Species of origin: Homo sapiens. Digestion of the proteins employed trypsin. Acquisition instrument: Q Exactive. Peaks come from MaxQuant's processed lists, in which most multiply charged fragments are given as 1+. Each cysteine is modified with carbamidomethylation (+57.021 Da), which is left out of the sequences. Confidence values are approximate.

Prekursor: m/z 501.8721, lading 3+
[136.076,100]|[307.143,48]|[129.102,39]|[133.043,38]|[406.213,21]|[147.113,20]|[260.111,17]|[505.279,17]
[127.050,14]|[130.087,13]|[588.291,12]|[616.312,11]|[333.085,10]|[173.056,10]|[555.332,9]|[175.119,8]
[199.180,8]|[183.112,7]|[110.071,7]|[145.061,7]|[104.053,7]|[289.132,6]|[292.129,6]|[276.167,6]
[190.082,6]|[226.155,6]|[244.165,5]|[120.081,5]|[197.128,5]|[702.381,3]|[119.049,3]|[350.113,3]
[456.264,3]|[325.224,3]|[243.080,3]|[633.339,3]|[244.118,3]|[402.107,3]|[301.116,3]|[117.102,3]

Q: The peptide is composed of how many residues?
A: 12 residues in total.

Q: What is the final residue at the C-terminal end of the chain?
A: Lysine (K)

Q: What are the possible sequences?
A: GDCCTNYQVVCK
Certainty: very strong, 99%

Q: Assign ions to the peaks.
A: 136.076 Y immonium, 307.143 y2, 129.102 y1-H2O, 133.043 C(cam) immonium, 406.213 y3, 147.113 y1, 505.279 y4, 130.087 y1-NH3, 616.312 y5-NH3, 333.085 b3, 173.056 b2, 145.061 a2, 289.132 y2-H2O, 292.129 int YQ, 633.339 y5

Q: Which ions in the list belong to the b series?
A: b2 and b3.